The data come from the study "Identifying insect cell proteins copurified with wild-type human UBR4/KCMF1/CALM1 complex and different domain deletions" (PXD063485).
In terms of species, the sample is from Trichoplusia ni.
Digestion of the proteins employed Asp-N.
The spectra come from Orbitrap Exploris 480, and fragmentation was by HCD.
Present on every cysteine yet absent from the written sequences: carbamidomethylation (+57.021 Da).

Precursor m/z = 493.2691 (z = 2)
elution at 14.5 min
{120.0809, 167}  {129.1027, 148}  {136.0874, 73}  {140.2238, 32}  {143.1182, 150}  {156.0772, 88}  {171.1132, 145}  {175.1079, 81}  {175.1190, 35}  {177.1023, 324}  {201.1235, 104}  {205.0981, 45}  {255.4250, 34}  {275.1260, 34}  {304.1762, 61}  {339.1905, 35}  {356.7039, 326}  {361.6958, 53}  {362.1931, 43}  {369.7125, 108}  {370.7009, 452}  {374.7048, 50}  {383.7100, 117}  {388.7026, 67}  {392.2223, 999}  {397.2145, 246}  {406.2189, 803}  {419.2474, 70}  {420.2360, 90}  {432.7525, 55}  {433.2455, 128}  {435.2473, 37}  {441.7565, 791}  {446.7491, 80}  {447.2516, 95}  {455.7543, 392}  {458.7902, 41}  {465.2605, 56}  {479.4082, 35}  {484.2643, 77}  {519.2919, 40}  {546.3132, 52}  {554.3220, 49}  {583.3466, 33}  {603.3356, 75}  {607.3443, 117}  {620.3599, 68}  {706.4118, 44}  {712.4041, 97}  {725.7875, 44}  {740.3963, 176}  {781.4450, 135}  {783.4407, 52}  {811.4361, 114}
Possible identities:
* GFGRKGHAVG	almost certain
Mods: none
Molecular formula: C43H68N16O11
Precursor mass error: -1.7 ppm
Taxon: Trichoplusia ni
Termini: one end was not made by the enzyme
Fragment annotation: 406.2189 -> b8++ | 370.7009 -> b7++ | 455.7543 -> b9++ | 177.1023 -> a2 | 397.2145 -> b8-H2O++ | 740.3963 -> b7 | 120.0809 -> imm. F | 143.1182 -> internal AV-CO | 171.1132 -> internal AV | 781.4450 -> y8 | 811.4361 -> b8 | 712.4041 -> a7 | 175.1079 -> y2 | 446.7491 -> b9-H2O++ | 484.2643 -> precursor-H2O++ | 603.3356 -> b6 | 361.6958 -> b7-H2O++ | 783.4407 -> a8 | 546.3132 -> b5 | 205.0981 -> b2 | 362.1931 -> b7-NH3++